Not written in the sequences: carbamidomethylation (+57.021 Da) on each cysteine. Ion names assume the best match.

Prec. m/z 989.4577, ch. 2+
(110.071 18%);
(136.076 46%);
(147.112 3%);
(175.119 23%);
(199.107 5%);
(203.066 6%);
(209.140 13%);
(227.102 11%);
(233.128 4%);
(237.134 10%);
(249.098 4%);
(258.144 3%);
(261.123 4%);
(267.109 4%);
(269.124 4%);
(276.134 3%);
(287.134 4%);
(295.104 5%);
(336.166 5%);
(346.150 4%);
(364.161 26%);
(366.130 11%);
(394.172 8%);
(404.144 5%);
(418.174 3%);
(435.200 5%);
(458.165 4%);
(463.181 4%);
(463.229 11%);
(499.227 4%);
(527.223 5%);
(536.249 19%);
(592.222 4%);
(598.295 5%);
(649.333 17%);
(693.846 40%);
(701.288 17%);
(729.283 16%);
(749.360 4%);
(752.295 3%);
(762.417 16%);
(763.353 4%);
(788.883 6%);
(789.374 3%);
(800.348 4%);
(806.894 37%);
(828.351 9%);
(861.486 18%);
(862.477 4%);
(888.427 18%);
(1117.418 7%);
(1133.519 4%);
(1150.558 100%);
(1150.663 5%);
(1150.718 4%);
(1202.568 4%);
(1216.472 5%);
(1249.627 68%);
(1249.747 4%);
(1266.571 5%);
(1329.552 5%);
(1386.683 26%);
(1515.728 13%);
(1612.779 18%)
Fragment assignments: [(175.119, "y1 +R"), (435.200, "y3 +ME"), (536.249, "y4 +T"), (649.333, "y5 +L"), (762.417, "y6 +L"), (861.486, "y7 +V"), (1150.558, "y9 +CE"), (1249.627, "y10 +V"), (1386.683, "y11 +H"), (693.846, "y11++"), (1515.728, "y12 +E"), (1612.779, "y13 +P"), (806.894, "y13++"), (888.427, "y14++ +Y"), (203.066, "b2 +SD"), (366.130, "b3 +Y"), (463.181, "b4 +P"), (592.222, "b5 +E"), (729.283, "b6 +H"), (828.351, "b7 +V"), (1117.418, "b9 +CE"), (287.134, "y2-NH3"), (418.174, "y3-NH3"), (749.360, "y12-H2O++"), (763.353, "b13-H2O++"), (701.288, "a6"), (199.107, "int. PE-CO"), (209.140, "int. HV-CO"), (227.102, "int. PE"), (233.128, "int. YP-CO"), (237.134, "int. HV"), (249.098, "int. EH-H2O"), (261.123, "int. YP"), (267.109, "int. EH"), (346.150, "int. PEH-H2O"), (364.161, "int. PEH"), (463.229, "int. PEHV"), (527.223, "int. YPEH"), (110.071, "immonium H"), (136.076, "immonium Y")]
Rank 1: SDYPEHVCEVLLTMER
Probability: 99%
Other contenders: none in contention
Chemical formula: C84H132N22O29S2; Calculated mass: 1976.8972 Da; Intensity explained: 86%; Cleavages seen: 12 of 15; Source protein: Spliceosome associated factor 3, U4/U6 recycling protein (SART3, Q15020); Organism: Homo sapiens; Measured neutral mass: 1976.901 Da; Order not shown by the fragments: S1-D2, C8-E9, M14-E15

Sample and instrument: The sample under study is from Homo sapiens. Recorded for this sample: clinical group: histologically normal; time: adult; material: B cells; extract: basic reversed-phase peptide fractionation; method: basic reversed-phase fractionation, LTQ Orbitrap Elite; fraction: 09. MS/MS fragmentation: HCD.